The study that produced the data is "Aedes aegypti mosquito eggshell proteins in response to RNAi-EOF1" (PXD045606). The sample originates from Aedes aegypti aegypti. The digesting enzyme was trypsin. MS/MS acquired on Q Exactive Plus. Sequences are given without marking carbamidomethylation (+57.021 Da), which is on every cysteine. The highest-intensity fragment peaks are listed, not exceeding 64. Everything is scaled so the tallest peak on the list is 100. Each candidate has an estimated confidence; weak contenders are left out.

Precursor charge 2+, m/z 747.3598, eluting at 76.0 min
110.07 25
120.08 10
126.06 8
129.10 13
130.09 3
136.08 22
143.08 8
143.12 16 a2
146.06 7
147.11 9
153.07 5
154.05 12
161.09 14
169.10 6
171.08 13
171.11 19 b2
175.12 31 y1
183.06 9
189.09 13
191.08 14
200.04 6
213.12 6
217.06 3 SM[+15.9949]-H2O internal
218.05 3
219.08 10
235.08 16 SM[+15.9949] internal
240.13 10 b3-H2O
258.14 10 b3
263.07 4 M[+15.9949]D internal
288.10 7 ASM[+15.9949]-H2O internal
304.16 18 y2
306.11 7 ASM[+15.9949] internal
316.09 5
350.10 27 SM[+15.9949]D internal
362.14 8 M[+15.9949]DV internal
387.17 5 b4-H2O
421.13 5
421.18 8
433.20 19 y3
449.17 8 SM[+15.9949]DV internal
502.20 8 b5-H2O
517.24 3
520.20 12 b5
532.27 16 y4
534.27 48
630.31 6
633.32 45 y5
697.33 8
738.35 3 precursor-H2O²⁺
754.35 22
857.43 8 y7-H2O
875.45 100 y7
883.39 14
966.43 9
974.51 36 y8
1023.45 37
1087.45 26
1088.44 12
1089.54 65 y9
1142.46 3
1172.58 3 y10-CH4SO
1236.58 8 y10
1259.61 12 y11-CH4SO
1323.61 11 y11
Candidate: VASM[+15.9949]DVELTVEER (very strong)
Modified residues: oxidation on M4; Formula: C61H104N16O25S; Calculated mass: 1492.7079 Da; Cleavages seen: 10 of 12; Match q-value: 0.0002; From protein: 14-3-3 protein epsilon (5574404, Q16QZ7); Order taken from the database: V1-A2, E7-L8